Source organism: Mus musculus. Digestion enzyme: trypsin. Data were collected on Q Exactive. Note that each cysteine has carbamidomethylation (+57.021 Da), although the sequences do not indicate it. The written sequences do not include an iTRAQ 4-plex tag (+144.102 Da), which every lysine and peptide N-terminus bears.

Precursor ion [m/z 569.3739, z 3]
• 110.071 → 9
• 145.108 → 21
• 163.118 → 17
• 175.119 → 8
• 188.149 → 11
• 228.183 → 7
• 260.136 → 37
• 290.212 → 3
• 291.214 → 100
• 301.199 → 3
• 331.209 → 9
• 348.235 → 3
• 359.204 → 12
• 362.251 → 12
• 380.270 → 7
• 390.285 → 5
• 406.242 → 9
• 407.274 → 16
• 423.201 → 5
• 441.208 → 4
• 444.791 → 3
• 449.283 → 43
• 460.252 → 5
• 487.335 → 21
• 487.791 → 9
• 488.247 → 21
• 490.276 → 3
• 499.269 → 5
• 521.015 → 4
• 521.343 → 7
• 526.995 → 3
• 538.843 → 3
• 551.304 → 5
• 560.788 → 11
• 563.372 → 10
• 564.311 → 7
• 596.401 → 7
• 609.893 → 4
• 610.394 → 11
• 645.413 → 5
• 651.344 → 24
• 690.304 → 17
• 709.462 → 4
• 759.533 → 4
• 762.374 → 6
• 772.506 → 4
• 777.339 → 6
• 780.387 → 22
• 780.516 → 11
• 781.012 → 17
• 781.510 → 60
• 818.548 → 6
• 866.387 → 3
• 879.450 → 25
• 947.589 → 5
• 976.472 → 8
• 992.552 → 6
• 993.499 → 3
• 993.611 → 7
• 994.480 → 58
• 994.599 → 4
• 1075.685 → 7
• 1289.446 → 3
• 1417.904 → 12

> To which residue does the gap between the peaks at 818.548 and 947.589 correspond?
The match is glutamate (E): gap 129.041, residue mass 129.043.

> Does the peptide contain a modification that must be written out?
No, none to report.

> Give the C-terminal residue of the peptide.
Lysine (K)

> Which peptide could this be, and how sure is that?
KKEEKPVK (prob. 0.99)

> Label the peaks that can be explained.
145.108 -> cleaved tag, 291.214 -> y1, 380.270 -> y4^2, 390.285 -> y2, 444.791 -> y5^2, 487.335 -> y3, 563.372 -> p-H2O^3, 610.394 -> b5^2, 645.413 -> y7^2, 759.533 -> y4, 818.548 -> b3, 947.589 -> b4

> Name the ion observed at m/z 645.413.
The identity of the m/z 645.413 peak is y7^2: the last 7 residues (KEEKPVK), charge 2+.

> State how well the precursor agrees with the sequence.
Theoretical m/z 569.3763; mass error -4.2 ppm.